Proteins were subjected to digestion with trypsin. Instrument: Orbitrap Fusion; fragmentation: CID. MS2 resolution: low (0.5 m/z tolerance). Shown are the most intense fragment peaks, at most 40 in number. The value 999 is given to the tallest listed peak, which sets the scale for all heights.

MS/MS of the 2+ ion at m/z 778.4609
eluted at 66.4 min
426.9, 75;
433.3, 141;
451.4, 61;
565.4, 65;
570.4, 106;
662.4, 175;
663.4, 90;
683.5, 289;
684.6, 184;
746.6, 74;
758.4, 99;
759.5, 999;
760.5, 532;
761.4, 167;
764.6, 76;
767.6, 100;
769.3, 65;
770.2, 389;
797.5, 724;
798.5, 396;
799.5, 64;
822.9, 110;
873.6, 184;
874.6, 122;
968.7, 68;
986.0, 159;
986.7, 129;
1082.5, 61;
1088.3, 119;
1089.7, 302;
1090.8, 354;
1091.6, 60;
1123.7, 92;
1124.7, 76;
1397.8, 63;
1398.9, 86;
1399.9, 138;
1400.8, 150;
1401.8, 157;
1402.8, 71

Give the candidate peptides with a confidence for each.
[TMTpro]-QHLNPPGGK[TMTpro]
ID confidence: near certain

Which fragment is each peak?
433.3: b1 | 451.4: y1 | 565.4: y3 | 570.4: b2 | 662.4: y4 | 663.4: y4 isotope | 683.5: b3 | 759.5: y5 | 760.5: y5 isotope | 797.5: b4 | 798.5: b4 isotope | 873.6: y6 | 874.6: y6 isotope | 968.7: y7-H2O | 1123.7: y8 | 1124.7: y8 isotope

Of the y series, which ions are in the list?
y1, y3, y4, y5, y6 and y8.

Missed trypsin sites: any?
Missed sites: 0.

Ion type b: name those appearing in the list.
b1, b2, b3 and b4.

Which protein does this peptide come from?
Jupiter microtubule associated homolog 2 (JPT2, Q9H910), residues 82 to 90.